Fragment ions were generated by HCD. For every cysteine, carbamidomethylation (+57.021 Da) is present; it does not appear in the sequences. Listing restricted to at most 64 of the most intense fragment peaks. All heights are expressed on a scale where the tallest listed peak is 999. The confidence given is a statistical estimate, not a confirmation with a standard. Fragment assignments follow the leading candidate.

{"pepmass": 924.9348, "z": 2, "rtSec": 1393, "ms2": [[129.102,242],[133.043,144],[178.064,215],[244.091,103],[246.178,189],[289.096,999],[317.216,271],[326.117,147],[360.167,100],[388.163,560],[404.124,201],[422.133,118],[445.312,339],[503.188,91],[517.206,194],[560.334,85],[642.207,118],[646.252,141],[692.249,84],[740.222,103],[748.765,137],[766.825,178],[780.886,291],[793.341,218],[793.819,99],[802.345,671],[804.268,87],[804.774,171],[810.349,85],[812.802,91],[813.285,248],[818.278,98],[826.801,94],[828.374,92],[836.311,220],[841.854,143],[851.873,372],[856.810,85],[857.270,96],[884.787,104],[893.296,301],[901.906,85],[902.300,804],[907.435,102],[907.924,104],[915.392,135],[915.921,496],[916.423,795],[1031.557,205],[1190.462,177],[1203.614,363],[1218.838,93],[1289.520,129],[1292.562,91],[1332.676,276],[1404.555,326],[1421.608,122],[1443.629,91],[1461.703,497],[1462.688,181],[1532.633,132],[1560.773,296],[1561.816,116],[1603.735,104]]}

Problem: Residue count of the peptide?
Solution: The peptide is 16 residues long.

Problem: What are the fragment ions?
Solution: 246.178 = y2 | 317.216 = y3 | 445.312 = y4 | 560.334 = y5 | 1031.557 = y9 | 1203.614 = y11 | 1332.676 = y12 | 1461.703 = y13 | 1560.773 = y14 | 780.886 = y14++ | 289.096 = b2 | 388.163 = b3 | 517.206 = b4 | 646.252 = b5 | 1190.462 = b10 | 1289.520 = b11 | 1404.555 = b12 | 1532.633 = b13 | 766.825 = b13++ | 802.345 = b14++ | 851.873 = b15++ | 129.102 = y1-H2O | 793.341 = b14-H2O++ | 133.043 = a1 | 360.167 = a3 | 915.921 = precursor-H2O++ | 916.423 = precursor-NH3++

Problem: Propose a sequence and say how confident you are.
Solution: CQVEEGDKEDVDKAVK - 0.99

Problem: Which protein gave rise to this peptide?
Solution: Aldehyde dehydrogenase 1A1 (ALDH1A1, P00352), residues 50 to 65.

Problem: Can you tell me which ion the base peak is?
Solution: Assignment for m/z 289.096: b2, i.e. the first 2 residues (CQ), charge 1+.

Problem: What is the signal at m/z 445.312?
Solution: The signal at m/z 445.312 corresponds to y4, namely the last 4 residues (KAVK), charge 1+.

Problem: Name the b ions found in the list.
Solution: b2, b3, b4, b5, b10, b11, b12, b13, b14 and b15.